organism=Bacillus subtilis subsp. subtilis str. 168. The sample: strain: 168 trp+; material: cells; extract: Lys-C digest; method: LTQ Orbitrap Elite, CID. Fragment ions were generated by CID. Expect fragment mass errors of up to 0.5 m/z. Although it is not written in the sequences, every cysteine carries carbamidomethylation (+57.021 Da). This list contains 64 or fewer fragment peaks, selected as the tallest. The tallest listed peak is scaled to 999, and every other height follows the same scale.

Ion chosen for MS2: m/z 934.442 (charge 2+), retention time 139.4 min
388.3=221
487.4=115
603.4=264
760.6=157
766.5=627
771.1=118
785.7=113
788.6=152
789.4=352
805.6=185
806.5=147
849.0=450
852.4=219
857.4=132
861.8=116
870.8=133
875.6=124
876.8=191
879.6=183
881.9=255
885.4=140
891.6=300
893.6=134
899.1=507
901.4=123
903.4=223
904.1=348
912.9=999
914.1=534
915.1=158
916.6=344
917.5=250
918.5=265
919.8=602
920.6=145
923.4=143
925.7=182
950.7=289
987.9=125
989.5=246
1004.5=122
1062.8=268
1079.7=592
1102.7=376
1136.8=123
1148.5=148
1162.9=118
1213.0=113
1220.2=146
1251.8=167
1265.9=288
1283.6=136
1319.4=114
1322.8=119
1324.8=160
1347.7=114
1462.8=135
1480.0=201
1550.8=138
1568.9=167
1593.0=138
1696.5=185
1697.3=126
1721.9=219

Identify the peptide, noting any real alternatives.
* (carb)-QQDENMEALYETIIK [probable]

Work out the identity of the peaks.
y5 603.4, y6 766.5, y7 879.6, y8 950.7, y9 1079.7, y11 1324.8, y13 1568.9, y14^2+ 849.0, b6 789.4, b7 918.5, b8 989.5, b9 1102.7, b14 1721.9, y13-H2O 1550.8, b7-NH3 901.4, precursor-H2O^2+ 925.7

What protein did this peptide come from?
Large ribosomal subunit assembly factor BipA (bipA, O07631), residues 180 to 194.

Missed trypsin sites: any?
It has none.